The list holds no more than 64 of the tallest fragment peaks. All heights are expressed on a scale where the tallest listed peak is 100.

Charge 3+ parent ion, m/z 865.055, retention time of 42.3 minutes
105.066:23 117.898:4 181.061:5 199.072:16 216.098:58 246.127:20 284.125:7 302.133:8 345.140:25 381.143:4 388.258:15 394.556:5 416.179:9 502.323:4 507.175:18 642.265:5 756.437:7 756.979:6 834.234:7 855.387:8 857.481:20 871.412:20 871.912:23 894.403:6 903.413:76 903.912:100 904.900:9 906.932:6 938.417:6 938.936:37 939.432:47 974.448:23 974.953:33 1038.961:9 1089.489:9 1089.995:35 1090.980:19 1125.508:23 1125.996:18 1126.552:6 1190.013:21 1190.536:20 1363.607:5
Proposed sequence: SQEATEAAPSC[Carbamidomethyl]VGDM[Oxidation]ADTPRDAGLK (0.90)
Formula: C103H169N31O43S2; Backbone bonds with an ion: 10 of 24; Protein's organism: Homo sapiens; Precursor neutral mass: 2592.143 Da; Order not fixed by the main ion series: S1-Q2, P9-D17, P19-D21, A22-K25
Explained peaks:
199.072,b2-NH3+
216.098,b2+
284.125,int EAT-H2O
302.133,int EAT
345.140,b3+
388.258,y4+
416.179,b4+
756.437,y7+
857.481,y8+
871.412,y17-CH4SO++
871.912,y17-CH4SO++ 13C
894.403,y17-H2O++
903.413,y17++
903.912,y17++ 13C
906.932,y18-CH4SO++
938.936,y18++
939.432,y18++ 13C
974.448,y19++
974.953,y19++ 13C
1038.961,y20++
1089.489,y21++

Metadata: Organism(s): Homo sapiens. The sample: method: Q Exactive, LC-MS/MS. Digestion: trypsin. The experiment used HCD for fragmentation.